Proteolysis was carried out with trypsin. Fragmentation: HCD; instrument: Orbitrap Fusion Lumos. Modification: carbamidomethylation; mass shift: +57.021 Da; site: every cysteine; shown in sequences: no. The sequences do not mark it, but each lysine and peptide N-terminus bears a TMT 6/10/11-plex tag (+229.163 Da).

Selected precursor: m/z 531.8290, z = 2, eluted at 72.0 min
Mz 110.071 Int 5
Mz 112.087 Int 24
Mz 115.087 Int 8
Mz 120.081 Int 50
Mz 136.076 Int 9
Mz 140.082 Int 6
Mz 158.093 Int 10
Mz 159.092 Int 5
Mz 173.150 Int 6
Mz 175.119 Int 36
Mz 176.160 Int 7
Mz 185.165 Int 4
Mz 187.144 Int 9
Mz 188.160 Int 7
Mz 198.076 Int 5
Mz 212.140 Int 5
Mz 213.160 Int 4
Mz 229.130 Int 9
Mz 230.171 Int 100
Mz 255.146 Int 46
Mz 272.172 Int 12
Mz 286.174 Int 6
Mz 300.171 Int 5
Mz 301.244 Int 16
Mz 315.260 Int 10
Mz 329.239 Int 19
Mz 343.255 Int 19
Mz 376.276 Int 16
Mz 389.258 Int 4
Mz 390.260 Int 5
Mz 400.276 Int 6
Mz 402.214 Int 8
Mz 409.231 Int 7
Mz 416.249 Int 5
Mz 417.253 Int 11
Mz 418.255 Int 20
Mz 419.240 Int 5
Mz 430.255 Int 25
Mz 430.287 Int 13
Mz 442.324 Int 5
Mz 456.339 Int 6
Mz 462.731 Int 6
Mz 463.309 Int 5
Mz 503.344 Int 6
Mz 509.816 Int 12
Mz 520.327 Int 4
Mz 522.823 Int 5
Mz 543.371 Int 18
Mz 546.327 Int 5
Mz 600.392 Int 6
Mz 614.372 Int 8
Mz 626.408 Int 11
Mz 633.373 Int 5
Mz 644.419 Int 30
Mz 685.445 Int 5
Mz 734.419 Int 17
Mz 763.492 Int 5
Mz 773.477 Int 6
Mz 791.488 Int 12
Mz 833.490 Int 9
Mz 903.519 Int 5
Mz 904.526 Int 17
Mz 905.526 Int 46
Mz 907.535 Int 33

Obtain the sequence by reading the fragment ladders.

Precursor m/z 531.8290 at 2+ works out to 1061.643 Da neutral mass.

Beginning at water plus a proton (19.018), read the y ions from the C-terminus:
y1 175.119: +156.101 = R
y2 272.172: +97.053 = P
y3 419.240: +147.068 = F
y5 633.373: +214.133 = a gap, perhaps L/I + T
y6 734.419: +101.046 = T
What is left from the last y ion to MH+: 328.23 = V with the terminal +229.16

b series from the N-terminal end, starting value H+ (1.007):
b1 329.239: +328.232 = V with the terminal +229.16
b2 430.287: +101.048 = T
b3 543.371: +113.084 = L/I
b4 644.419: +101.048 = T
b5 791.488: +147.069 = F
From the end of the b ladder to the whole peptide (MH+, less water): 253.15 = a gap, perhaps P + R

Sequence matched: VTLTFPR (theoretical mass 1061.644 Da). The mass differences alone cannot distinguish L from I.

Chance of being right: 99%
Matched peaks: imm R-NH3 at 112.087, imm F at 120.081, y(1)-NH3 at 158.093, y(1) at 175.119, whole tag at 230.171, y(2)-NH3 at 255.146, y(2) at 272.172, a(1) at 301.244, b(1) at 329.239, y(3)-NH3 at 402.214, y(3) at 419.240, b(2) at 430.287, precursor-H2O++ at 522.823, b(3) at 543.371, b(4)-H2O at 626.408, y(5) at 633.373, b(4) at 644.419, y(6) at 734.419, a(5) at 763.492, b(5)-H2O at 773.477, b(5) at 791.488